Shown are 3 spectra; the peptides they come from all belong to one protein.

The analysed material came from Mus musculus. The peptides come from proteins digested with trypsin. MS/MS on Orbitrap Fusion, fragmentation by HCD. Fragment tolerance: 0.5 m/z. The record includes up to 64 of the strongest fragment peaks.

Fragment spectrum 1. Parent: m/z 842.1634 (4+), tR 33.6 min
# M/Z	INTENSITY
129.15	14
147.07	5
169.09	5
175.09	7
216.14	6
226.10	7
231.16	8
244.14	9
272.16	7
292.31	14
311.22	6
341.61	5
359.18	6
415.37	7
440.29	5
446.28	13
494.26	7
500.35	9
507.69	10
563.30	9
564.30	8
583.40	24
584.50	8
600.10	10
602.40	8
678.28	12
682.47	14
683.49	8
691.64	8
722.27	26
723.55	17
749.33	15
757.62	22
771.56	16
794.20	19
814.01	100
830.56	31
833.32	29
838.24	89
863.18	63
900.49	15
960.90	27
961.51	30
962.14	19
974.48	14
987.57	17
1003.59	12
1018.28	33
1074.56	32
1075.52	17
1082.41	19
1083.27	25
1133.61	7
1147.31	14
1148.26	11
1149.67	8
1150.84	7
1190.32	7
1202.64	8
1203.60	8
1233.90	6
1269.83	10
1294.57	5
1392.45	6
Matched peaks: 863.18 -> b16²⁺ | 1018.28 -> b19²⁺ | 1074.56 -> y10 | 960.90 -> b18²⁺ | 722.27 -> b20³⁺ | 583.40 -> y5 | 1082.41 -> b20²⁺ | 987.57 -> y9 | 1075.52 -> y10 13C | 723.55 -> y13²⁺ | 749.33 -> b6 | 900.49 -> y8 | 129.15 -> a1 | 974.48 -> b27³⁺ | 682.47 -> y6 | 292.31 -> y5²⁺ | 446.28 -> y4 | 1003.59 -> y19-H2O²⁺ or b28³⁺ | 678.28 -> b5 | 563.30 -> b4 | 1202.64 -> y11 | 584.50 -> y5 13C | 683.49 -> y6 13C | 494.26 -> y9²⁺ | 415.37 -> y7²⁺ | 175.09 -> y1 | 1190.32 -> b22²⁺ | 272.16 -> y2 | 359.18 -> y3 | 1233.90 -> b23²⁺ | 1392.45 -> b26²⁺ | 341.61 -> y6²⁺
Best match: RQYDDAPSVPRGPTPSPVNEQSSAFVHSSPR (98%)

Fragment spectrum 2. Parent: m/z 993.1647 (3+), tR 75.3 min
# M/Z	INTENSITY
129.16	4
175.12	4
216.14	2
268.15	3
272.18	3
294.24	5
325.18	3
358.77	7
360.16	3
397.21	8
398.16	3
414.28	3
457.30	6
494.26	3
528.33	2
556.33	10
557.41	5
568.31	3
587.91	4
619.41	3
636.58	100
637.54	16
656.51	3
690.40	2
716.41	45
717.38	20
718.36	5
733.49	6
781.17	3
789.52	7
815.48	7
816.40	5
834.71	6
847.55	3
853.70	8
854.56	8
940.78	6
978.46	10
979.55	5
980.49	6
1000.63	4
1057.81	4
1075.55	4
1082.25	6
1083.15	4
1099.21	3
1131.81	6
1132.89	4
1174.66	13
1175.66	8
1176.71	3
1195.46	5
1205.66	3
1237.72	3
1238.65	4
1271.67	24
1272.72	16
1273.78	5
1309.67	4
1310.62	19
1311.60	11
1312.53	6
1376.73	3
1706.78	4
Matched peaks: 636.58 -> y11²⁺ | 716.41 -> y6 | 1271.67 -> y11 | 717.38 -> y6 13C | 1310.62 -> b12 | 1272.72 -> y11 13C | 1174.66 -> y10 | 1311.60 -> b12 13C | 978.46 -> y8 | 1175.66 -> y10 13C | 853.70 -> b16²⁺ | 815.48 -> y7 | 358.77 -> y6²⁺ | 789.52 -> b15²⁺ | 1131.81 -> b21²⁺ | 1082.25 -> b20²⁺ | 834.71 -> y15²⁺ | 1195.46 -> b11 | 979.55 -> y8 13C | 816.40 -> y7 13C | 587.91 -> y10²⁺ | 1000.63 -> b19²⁺ | 1706.78 -> b16 | 175.12 -> y1 | 619.41 -> y5 | 1099.21 -> y20²⁺ | 216.14 -> b2
Best match: SKDPSHELGMLDPGLEPPVYVPPPSYR (99%)

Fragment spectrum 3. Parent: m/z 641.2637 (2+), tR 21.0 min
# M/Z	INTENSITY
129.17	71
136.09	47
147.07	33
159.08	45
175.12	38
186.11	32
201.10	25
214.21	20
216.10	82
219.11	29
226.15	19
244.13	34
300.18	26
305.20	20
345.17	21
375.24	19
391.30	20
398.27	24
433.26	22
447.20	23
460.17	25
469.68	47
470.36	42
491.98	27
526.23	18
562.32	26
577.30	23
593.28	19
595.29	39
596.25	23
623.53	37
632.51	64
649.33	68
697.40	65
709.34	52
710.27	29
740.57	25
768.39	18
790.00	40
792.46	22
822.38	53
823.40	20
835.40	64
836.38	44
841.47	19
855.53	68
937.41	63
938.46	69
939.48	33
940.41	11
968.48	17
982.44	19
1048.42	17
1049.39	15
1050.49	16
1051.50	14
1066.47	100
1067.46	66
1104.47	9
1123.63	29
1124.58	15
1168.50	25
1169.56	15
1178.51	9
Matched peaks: 1066.47 -> y9 | 216.10 -> b2 | 1067.46 -> y9 13C | 632.51 -> prec-H2O²⁺ | 937.41 -> y8 | 822.38 -> y7 | 709.34 -> y6 | 469.68 -> y8²⁺ | 595.29 -> y5 | 175.12 -> y1 | 710.27 -> y6 13C | 460.17 -> b4 | 345.17 -> b3 | 823.40 -> y7 13C | 1048.42 -> y9-H2O
Best match: SQEDLNGMCER (99%)

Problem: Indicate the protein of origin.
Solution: Junctional cadherin 5-associated protein (Jcad, Q5DTX6).

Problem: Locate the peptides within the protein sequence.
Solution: SKDPSHELGMLDPGLEPPVYVPPPSYR (324-350), RQYDDAPSVPRGPTPSPVNEQSSAFVHSSPR (471-501), SQEDLNGMCER (941-951).

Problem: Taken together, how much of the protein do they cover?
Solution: A total of 69 of 1320 residues (5%).